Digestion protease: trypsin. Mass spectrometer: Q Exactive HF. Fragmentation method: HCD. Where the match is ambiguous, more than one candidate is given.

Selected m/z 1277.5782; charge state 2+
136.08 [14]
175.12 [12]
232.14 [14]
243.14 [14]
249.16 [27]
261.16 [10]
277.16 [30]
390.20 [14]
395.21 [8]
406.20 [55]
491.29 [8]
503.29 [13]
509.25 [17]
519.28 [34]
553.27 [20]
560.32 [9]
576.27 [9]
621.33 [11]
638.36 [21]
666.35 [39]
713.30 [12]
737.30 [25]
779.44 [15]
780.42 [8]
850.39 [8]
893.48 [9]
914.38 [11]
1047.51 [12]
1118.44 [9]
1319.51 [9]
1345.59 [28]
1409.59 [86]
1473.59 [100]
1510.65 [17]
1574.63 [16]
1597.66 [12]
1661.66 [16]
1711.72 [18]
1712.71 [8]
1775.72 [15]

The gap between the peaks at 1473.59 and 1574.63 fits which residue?
The gap comes to 101.04. The residue that fits is threonine (T), residue mass 101.05.

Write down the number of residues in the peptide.
26 amino acid residues.

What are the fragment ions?
175.12: y1, 232.14: y2, 395.21: y3, 509.25: y5, 713.30: y7, 914.38: y10, 1118.44: y12, 1319.51: y15, 1473.59: y17, 737.30: y17(2+), 1574.63: y18, 1661.66: y19, 1775.72: y20, 277.16: b2, 406.20: b3, 519.28: b4, 666.35: b5, 779.44: b6, 893.48: b7, 850.39: y10-CH4SO, 1409.59: y17-CH4SO, 1510.65: y18-CH4SO, 1597.66: y19-CH4SO, 1711.72: y20-CH4SO, 249.16: a2, 491.29: a4, 638.36: a5, 243.14: IE internal, 261.16: LF internal, 390.20: ELF internal, 503.29: IELF internal, 136.08: imm Y

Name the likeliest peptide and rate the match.
YIELFLNSTPGGGSGM[+15.9949]GGSGM[+15.9949]GGYGR (confident, 99%)